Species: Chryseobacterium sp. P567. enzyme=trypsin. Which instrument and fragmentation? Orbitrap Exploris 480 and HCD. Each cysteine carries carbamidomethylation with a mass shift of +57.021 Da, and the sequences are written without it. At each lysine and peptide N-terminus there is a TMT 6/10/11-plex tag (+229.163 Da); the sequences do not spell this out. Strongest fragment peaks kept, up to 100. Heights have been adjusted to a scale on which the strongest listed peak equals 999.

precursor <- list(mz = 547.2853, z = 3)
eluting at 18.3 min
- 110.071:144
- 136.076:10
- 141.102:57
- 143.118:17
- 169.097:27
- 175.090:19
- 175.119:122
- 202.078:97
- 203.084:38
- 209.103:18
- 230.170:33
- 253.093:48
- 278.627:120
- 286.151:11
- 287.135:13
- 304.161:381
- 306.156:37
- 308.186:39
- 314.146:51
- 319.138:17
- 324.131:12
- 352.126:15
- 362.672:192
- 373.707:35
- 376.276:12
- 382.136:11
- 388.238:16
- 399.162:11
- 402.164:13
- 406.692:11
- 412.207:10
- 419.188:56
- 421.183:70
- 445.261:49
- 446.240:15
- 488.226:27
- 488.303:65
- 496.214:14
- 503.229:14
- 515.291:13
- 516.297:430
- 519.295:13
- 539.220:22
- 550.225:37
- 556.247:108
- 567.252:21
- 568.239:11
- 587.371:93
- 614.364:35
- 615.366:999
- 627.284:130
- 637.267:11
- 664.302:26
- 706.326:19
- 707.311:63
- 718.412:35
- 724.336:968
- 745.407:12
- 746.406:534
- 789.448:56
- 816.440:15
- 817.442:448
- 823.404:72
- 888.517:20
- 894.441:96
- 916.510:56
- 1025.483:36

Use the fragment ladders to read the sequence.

Precursor: m/z 547.2853; charge: 3+; neutral mass: 1638.834 Da.

From a start of water plus a proton (19.018), the y ions read from the C-terminal end:
y1 175.119: +156.101 = R
y2 304.161: +129.042 = E
y3 419.188: +115.027 = D
y4 556.247: +137.059 = H
y5 627.284: +71.037 = A
y6 724.336: +97.052 = P
y7 823.404: +99.068 = V
y8 894.441: +71.037 = A
y9 1025.483: +131.042 = M
The last y ion falls 614.36 short of MH+, which corresponds to an unresolved gap

b ladder from the N-terminus, baseline proton = 1.007:
b2 388.238: +387.231 = a gap that may be A + S, or G + T, after taking off the terminal +229.16 (this step gives no order)
b3 445.261: +57.023 = G
b4 516.297: +71.036 = A
b5 615.366: +99.069 = V
b6 746.406: +131.040 = M
b7 817.442: +71.036 = A
b8 916.510: +99.068 = V

These steps get as far as <gap 387.231>GAVMAVPAHDER, leaving the gaps open.

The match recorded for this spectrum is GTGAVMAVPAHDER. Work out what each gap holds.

387.231 = [TMT6plex]-GT (calculated 387.232)
Whole peptide: calculated 1638.835 Da, measured 1638.834.

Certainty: 99%
Assignments: 110.071 immonium H, 141.102 internal-PA-CO, 169.097 internal-PA, 175.090 internal-MA-CO, 175.119 y1, 203.084 internal-MA, 209.103 internal-AH, 230.170 intact tag, 253.093 internal-HD, 278.627 y4 2+, 286.151 y2-H2O, 287.135 y2-NH3, 304.161 y2, 306.156 internal-PAH, 314.146 y5 2+, 324.131 internal-AHD, 362.672 y6 2+, 382.136 internal-HDE, 388.238 b2, 402.164 y3-NH3, 412.207 y7 2+, 419.188 y3, 421.183 internal-PAHD, 445.261 b3, 488.303 a4, 516.297 b4, 539.220 y4-NH3, 550.225 internal-PAHDE, 556.247 y4, 587.371 a5, 615.366 b5, 627.284 y5, 706.326 y6-H2O, 707.311 y6-NH3, 718.412 a6, 724.336 y6, 746.406 b6, 789.448 a7, 817.442 b7, 823.404 y7, 888.517 a8, 894.441 y8, 916.510 b8, 1025.483 y9